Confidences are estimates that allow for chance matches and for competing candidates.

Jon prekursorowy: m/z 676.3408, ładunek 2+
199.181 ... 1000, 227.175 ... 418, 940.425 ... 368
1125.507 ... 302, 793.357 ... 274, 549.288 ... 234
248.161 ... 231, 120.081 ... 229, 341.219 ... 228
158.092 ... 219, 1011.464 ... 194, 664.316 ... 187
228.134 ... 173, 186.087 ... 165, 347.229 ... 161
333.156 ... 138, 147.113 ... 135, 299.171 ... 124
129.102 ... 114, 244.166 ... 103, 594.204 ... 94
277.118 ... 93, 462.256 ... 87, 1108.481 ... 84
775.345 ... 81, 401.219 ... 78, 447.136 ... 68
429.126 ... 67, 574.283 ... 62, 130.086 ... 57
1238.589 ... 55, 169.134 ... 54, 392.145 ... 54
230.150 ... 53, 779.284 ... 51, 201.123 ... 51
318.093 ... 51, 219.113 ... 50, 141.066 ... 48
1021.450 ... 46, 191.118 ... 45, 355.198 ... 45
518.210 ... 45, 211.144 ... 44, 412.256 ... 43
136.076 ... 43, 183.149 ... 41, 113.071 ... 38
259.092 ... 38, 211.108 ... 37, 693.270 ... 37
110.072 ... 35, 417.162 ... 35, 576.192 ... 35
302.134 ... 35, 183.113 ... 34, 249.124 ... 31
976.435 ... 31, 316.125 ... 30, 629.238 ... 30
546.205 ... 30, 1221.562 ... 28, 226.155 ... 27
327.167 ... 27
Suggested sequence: ILNAFEDSDVTK, probability 0.99
Molecular formula: C59H94N14O22; Calculated mass: 1350.6667 Da; Explained intensity: 83%; Bond coverage: 11 of 11; Precursor neutral mass: 1350.667 Da
Peak labels:
147.113 → y1
248.161 → y2
347.229 → y3
462.256 → y4
549.288 → y5
664.316 → y6
793.357 → y7
940.425 → y8
1011.464 → y9
1125.507 → y10
1238.589 → y11
227.175 → b2
341.219 → b3
412.256 → b4
129.102 → y1-18
130.086 → y1-17
230.150 → y2-18
775.345 → y7-18
1108.481 → y10-17
1221.562 → y11-17
199.181 → a2
158.092 → internal-NA-28
183.113 → internal-VT-18
186.087 → internal-NA
191.118 → internal-AF-28
201.123 → internal-VT
219.113 → internal-AF
228.134 → internal-LN
249.124 → internal-FE-28
277.118 → internal-FE
299.171 → internal-LNA
302.134 → internal-SDV
318.093 → internal-DSD
333.156 → internal-NAF
392.145 → internal-FED
417.162 → internal-DSDV
447.136 → internal-EDSD
120.081 → immonium F

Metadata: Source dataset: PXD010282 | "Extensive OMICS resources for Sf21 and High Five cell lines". Species in the dataset: Spodoptera frugiperda and Trichoplusia ni. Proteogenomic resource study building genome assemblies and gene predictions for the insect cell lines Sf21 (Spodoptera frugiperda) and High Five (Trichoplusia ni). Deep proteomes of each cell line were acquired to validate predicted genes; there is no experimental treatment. Conditions of this sample: strain: Sf21; material: cells; extract: tryptic peptides, high pH reversed-phase prefractionated; method: MaxQuant Andromeda peak list, HCD FTMS. Cleavage enzyme: trypsin. Multiply charged fragments may be listed at their singly charged m/z, since the data were charge-deconvoluted.